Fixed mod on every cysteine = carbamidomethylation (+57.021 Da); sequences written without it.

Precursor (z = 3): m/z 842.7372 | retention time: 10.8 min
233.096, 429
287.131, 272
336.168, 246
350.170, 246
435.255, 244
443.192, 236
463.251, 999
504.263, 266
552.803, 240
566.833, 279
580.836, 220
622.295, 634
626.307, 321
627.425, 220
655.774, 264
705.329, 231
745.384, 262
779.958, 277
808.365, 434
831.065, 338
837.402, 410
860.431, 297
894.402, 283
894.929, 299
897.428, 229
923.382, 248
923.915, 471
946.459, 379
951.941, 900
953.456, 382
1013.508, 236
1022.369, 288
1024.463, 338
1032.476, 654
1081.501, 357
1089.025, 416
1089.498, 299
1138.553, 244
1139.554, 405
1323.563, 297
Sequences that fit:
* YSVLYLLHGIGGSENDWFEGGGR, 0.90
Calculated mass: 2525.1975 Da | Precursor error: -3.1 ppm | Explained intensity: 40% | Protein match: Endo-1,4-beta-xylanase Z (xynZ, P10478) | Protein's organism: Acetivibrio thermocellus | Neutral mass: 2525.190 Da | Order not shown by the fragments: Y1-S2, L7-G11, G12-E14, F18-R23
Interpreted peaks:
b2-H2O+ 233.096
b3+ 350.170
a4+ 435.255
b4+ 463.251
y6+ 622.295
b5+ 626.307
y12++ 655.774
b14++ 745.384
y7+ 808.365
y17++ 894.402
y8+ 923.382
y19++ 1032.476
y20++ 1089.025
y21++ 1138.553

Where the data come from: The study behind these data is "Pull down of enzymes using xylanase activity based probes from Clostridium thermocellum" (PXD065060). Organism of origin: Acetivibrio thermocellus DSM 2360. Recorded for this sample: strain: DSM 2360; material: secretome; medium: MTC medium with cellobiose. Digestion enzyme: trypsin. Measured on timsTOF HT.